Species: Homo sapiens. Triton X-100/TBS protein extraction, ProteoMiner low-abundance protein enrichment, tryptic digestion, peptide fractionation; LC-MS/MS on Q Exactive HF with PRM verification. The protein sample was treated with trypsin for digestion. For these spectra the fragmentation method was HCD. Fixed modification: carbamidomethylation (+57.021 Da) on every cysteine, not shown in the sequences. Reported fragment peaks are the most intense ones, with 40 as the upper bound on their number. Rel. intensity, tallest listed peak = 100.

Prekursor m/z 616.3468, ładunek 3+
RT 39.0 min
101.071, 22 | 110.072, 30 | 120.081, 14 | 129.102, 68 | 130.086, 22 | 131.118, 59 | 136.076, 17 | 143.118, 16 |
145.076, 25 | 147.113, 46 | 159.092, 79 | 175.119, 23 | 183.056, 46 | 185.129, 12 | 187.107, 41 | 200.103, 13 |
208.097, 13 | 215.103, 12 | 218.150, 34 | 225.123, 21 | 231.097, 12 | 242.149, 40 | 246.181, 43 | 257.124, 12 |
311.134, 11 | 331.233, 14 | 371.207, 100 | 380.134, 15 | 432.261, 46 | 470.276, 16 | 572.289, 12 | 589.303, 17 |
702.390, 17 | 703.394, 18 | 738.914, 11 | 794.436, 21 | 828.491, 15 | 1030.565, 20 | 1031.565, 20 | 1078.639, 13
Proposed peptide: LQQAAQQHIQQQLLAK with an M+1 precursor
Certainty: very likely
Calculated mass: 1845.0221 Da | Cleavages seen: 8 of 15 | Protein's organism: Homo sapiens | Measured neutral mass: 1846.019 Da (M+1 peak)
Marked peaks:
101.071, 22 = immonium Q | 110.072, 30 = immonium H | 120.081, 14 = unknown | 129.102, 68 = y1-H2O | 130.086, 22 = y1-NH3 | 131.118, 59 = unknown | 136.076, 17 = unknown | 143.118, 16 = unknown |
145.076, 25 = unknown | 147.113, 46 = y1 | 159.092, 79 = unknown | 175.119, 23 = unknown | 183.056, 46 = unknown | 185.129, 12 = unknown | 187.107, 41 = unknown | 200.103, 13 = unknown |
208.097, 13 = unknown | 215.103, 12 = unknown | 218.150, 34 = y2 | 225.123, 21 = b2-NH3 | 231.097, 12 = unknown | 242.149, 40 = b2 | 246.181, 43 = unknown | 257.124, 12 = unknown |
311.134, 11 = unknown | 331.233, 14 = y3 | 371.207, 100 = unknown | 380.134, 15 = unknown | 432.261, 46 = unknown | 470.276, 16 = unknown | 572.289, 12 = unknown | 589.303, 17 = unknown |
702.390, 17 = unknown | 703.394, 18 = y12^2 | 738.914, 11 = y13^2 | 794.436, 21 = y14-NH3^2 | 828.491, 15 = y7 | 1030.565, 20 = unknown | 1031.565, 20 = unknown | 1078.639, 13 = y9